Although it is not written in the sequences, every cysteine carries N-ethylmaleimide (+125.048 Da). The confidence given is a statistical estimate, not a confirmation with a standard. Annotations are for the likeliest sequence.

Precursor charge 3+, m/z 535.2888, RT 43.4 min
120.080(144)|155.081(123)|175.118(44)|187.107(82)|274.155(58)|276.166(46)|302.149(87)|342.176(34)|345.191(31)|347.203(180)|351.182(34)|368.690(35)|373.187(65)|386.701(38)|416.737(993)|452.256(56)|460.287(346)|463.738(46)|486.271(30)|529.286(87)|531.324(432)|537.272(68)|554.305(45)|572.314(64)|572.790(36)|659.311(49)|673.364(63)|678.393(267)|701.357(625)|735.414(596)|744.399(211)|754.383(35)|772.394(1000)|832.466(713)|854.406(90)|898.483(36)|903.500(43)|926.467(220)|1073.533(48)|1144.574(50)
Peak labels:
- 175.118: y1
- 276.166: y2
- 347.203: y3
- 460.287: y4
- 531.324: y5
- 678.393: y6
- 735.414: y7
- 832.466: y8
- 416.737: y8(2+)
- 903.500: y9
- 452.256: y9(2+)
- 572.314: b5
- 701.357: b6
- 351.182: b6(2+)
- 772.394: b7
- 386.701: b7(2+)
- 926.467: b9
- 463.738: b9(2+)
- 1073.533: b10
- 537.272: b10(2+)
- 1144.574: b11
- 572.790: b11(2+)
- 554.305: b5-H2O
- 342.176: b6-H2O(2+)
- 754.383: b7-H2O
- 673.364: a6
- 744.399: a7
- 529.286: prec-H2O(3+)
- 155.081: internal PG
- 302.149: internal PGF
- 373.187: internal APGF
- 486.271: internal PGFAL
- 120.080: immonium F
Peptide call: IRNSTEAPGFALATR - 99%
Chemical formula: C69H114N22O22
Calculated mass: 1602.8478 Da
Mass error: -2.0 ppm
Intensity explained: 95%
Residues whose order the peaks leave open: I1-T5

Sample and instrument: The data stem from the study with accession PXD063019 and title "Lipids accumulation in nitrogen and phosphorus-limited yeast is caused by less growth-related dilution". Species listed for the study: Yarrowia lipolytica and Rhodotorula toruloides. Sample details: strain: IFO0880; material: cells; method: label-free data-dependent acquisition, Orbitrap Fusion Lumos. The proteins underwent trypsin digestion. How were the ions fragmented? By HCD.